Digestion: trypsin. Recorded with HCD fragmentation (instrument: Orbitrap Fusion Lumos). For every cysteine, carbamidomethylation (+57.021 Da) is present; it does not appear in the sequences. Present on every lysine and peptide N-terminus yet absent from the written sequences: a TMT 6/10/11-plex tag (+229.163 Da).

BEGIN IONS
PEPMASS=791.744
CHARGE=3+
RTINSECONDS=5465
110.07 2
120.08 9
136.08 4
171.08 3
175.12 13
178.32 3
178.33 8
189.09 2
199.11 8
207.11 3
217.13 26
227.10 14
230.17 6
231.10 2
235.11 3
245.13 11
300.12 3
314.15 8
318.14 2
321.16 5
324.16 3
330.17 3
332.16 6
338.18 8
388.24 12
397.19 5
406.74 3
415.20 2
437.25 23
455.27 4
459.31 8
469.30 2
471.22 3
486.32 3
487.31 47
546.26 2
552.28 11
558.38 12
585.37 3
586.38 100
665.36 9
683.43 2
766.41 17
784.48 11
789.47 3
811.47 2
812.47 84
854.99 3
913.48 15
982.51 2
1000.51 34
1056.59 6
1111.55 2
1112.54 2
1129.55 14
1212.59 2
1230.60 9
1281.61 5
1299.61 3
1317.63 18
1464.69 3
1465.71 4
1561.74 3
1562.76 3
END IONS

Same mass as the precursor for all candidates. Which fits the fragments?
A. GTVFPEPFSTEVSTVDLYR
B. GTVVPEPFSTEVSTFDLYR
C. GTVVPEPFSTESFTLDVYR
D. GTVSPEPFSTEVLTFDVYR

Answer C: GTVVPEPFSTESFTLDVYR. Ion matches (b and y): 6 for A, 14 for B, 18 for C and 7 for D.

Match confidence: confident
Peak assignments:
120.08: immonium F
136.08: immonium Y
171.08: int(ST-H2O)
175.12: y1
189.09: int(ST)
199.11: int(PE-CO)
207.11: int(FS-CO)
217.13: int(PF-CO)
227.10: int(PE)
230.17: whole tag
231.10: int(TE)
235.11: int(FS)
245.13: int(PF)
314.15: int(PFS-H2O)
321.16: y2-NH3
324.16: int(PEP)
330.17: int(TLD)
332.16: int(PFS)
338.18: y2
388.24: b2
437.25: y3
459.31: a3
469.30: b3-H2O
471.22: int(PEPF)
487.31: b3
552.28: y4
558.38: a4
586.38: b4
665.36: y5
683.43: b5
766.41: y6
784.48: a6
812.47: b6
913.48: y7
982.51: y8-H2O
1000.51: y8
1056.59: b8
1111.55: y9-H2O
1129.55: y9
1212.59: y10-H2O
1230.60: y10
1299.61: y11-H2O
1317.63: y11
1464.69: y12
1465.71: y12 isotope